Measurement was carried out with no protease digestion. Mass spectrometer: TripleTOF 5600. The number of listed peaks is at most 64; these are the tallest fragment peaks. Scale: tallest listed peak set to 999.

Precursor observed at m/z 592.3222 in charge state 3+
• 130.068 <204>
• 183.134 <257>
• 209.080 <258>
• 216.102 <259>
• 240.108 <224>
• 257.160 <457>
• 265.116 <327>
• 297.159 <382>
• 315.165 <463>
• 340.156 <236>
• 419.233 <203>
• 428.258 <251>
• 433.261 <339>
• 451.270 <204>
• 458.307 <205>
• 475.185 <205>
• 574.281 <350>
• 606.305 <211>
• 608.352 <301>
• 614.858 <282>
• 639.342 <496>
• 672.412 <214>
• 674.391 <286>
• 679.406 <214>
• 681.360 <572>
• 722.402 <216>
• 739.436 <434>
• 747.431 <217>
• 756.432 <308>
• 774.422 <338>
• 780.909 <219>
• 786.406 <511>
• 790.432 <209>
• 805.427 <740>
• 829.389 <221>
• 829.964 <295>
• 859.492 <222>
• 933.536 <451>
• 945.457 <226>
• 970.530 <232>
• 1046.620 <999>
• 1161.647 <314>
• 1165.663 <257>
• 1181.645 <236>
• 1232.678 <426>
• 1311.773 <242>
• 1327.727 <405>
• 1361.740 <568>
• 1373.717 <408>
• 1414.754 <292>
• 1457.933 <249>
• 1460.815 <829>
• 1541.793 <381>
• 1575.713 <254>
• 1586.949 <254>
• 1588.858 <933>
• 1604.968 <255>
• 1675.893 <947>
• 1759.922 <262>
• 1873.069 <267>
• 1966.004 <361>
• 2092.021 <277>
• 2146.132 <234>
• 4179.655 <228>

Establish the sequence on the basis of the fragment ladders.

The precursor ion at m/z 592.3222 carries charge 3+, so its neutral mass is 1773.945 Da.

Here is the y series, read from the C-terminus and starting from water plus a proton (19.018):
y? 674.391: +655.373 = a gap of unknown composition
y? 805.427: +131.036 = M
y? 933.536: +128.109 = K
y? 1046.620: +113.084 = L/I
y? 1161.647: +115.027 = D
y? 1232.678: +71.031 = A
y? 1361.740: +129.062 = E
y? 1460.815: +99.075 = V
y? 1588.858: +128.043 = Q
y? 1675.893: +87.035 = S
Difference between MH+ and the last y ion: 99.06 = V

The b series is read from the N-terminus and starts from a proton (1.007):
b? 315.165: +314.158 = perhaps K + W, or Q + W (order unknown)
b? 970.530: +655.365 = a gap of unknown composition

That gives VSQVEADLKM(655.373 Da); these steps do not settle the rest. L is written for L/I.

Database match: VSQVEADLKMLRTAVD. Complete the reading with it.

655.373 Da is LRTAVD, whose residues add up to 655.365.
Total: 1773.929 Da calculated, 1773.945 Da from the precursor.

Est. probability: 99%
Fragment ions:
m/z 216.102: int SQ
m/z 297.159: b3-H2O
m/z 315.165: b3
m/z 428.258: int ADLK
m/z 674.391: y6
m/z 681.360: y12++
m/z 722.402: y13-NH3++
m/z 786.406: y14-NH3++
m/z 805.427: y7
m/z 933.536: y8
m/z 970.530: b9
m/z 1046.620: y9
m/z 1161.647: y10
m/z 1232.678: y11
m/z 1361.740: y12
m/z 1460.815: y13
m/z 1588.858: y14
m/z 1675.893: y15